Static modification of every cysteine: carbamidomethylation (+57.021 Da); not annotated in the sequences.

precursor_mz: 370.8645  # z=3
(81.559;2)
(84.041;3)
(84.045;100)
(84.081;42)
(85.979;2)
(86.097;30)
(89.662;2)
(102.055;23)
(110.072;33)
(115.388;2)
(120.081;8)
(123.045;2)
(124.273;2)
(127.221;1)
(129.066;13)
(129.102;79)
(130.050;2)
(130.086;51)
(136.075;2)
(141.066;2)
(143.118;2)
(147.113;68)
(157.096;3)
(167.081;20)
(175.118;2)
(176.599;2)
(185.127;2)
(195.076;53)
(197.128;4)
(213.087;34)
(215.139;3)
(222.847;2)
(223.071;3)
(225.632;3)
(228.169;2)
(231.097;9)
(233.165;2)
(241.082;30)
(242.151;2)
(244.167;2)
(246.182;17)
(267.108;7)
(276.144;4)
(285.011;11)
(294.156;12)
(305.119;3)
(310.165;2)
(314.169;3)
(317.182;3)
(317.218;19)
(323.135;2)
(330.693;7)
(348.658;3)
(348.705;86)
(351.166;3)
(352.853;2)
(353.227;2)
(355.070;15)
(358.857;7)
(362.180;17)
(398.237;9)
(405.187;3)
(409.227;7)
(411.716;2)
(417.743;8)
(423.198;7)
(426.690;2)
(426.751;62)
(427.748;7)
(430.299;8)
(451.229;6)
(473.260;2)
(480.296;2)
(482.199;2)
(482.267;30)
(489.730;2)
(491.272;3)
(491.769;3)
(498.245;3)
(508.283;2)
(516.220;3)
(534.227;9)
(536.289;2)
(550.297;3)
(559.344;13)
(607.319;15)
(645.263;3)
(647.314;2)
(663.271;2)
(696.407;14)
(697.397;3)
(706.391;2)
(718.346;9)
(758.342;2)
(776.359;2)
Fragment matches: immonium E-H2O 84.045, immonium K-NH3 84.081, immonium L/I 86.097, a1 102.055, immonium H 110.072, y1-H2O 129.102, y1-NH3 130.086, y1 147.113, int. GV 157.096, int. LA 185.127, y2-H2O 228.169, a2 231.097, b2-H2O 241.082, y2 246.182, int. HE 267.108, int. GVH 294.156, int. ELA 314.169, y3 317.218, y6++ 348.705, y7++ 398.237, y8-H2O++ 417.743, int. EGVH 423.198, y8++ 426.751, y4 430.299, int. HELA 451.229, y9-H2O++ 482.267, y9++ 491.272, y9++ 13C 491.769, b5-H2O 534.227, y5 559.344, b6-H2O 663.271, y6 696.407, b7-H2O 776.359
Best candidate: EEGVHELAVK
Estimated probability: 99%
Other possibilities: none found
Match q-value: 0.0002
From protein: Filamin (PSYICH_LOCUS4462, A0A9P0GBA2)
Protein positions: 107-116
Taxon: Psylliodes chrysocephalus
Order not fixed by the main ion series: none

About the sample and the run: The sample originates from Psylliodes chrysocephalus. Conditions of this sample: material: whole body, adult females (pool of 4). The peptides result from digestion with trypsin. Fragment spectra were generated by HCD and measured on Q Exactive.